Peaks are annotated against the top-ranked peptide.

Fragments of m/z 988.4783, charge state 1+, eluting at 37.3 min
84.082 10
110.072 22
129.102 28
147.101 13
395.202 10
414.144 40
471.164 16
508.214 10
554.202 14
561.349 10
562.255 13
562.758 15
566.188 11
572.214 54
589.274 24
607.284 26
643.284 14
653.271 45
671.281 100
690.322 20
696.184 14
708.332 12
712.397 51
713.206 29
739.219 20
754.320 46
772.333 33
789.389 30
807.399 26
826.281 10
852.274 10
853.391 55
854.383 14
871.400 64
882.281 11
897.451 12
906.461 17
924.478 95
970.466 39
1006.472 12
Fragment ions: 712.397 = y(7) | 414.144 = b(3) +M(ox)EH | 471.164 = b(4) +G | 572.214 = b(5) +T | 671.281 = b(6) +V | 772.333 = b(7) +T | 871.400 = b(8) +V | 508.214 = b(5)-CH4SO | 554.202 = b(5)-H2O | 607.284 = b(6)-CH4SO | 653.271 = b(6)-H2O | 708.332 = b(7)-CH4SO | 754.320 = b(7)-H2O | 807.399 = b(8)-CH4SO | 853.391 = b(8)-H2O | 643.284 = a(6) | 924.478 = parent-CH4SO | 970.466 = parent-H2O | 395.202 = int(HGTV) | 110.072 = immonium H
Top candidate: M(ox)EHGTVTVV
Confidence: 0.99
Modified residues: oxidation on M1
Monoisotopic mass: 987.4695 Da
Share of listed intensity explained: 71%
Bond coverage: 7 of 8
Measured neutral mass: 987.471 Da
Order not fixed by the main ion series: M1-E2

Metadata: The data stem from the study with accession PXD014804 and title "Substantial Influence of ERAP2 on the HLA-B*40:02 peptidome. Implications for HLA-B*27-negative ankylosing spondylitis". Origin (species): Homo sapiens. Recorded for this sample: strain: HMy2.C1R transfected with HLA-B*40:02; material: B lymphoblastoid cells; extract: HLA class I-bound peptides (W6/32 immunoaffinity, acid elution). The experiment did not involve protease digestion of the sample. Note that the data were acquired on Q Exactive with HCD fragmentation.